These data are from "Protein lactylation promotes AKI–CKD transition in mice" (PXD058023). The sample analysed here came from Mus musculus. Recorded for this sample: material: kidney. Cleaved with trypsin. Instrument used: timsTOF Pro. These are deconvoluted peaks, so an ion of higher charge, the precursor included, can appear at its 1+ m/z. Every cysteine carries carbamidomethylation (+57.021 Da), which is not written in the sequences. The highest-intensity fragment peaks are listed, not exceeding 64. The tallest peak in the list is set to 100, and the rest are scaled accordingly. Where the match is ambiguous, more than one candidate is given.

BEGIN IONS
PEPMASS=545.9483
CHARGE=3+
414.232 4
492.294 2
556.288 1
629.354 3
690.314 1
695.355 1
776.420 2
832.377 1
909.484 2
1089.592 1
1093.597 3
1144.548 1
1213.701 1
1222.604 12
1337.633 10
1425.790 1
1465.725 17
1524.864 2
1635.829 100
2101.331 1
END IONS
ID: GIKDPEGYFHFIGR
ID confidence: highly likely
Competing matches: n/a
Monoisotopic mass: 1634.8205 Da
Explained intensity: 90%
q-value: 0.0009
Species: Mus musculus
Stretches of unproven order: G1-I2, P5-Y8, F11-R14
What each peak is: 492.294 y4; 629.354 y5; 776.420 y6; 1222.604 y10; 1337.633 y11; 1465.725 y12; 414.232 b4; 1144.548 b10; 1635.829 precursor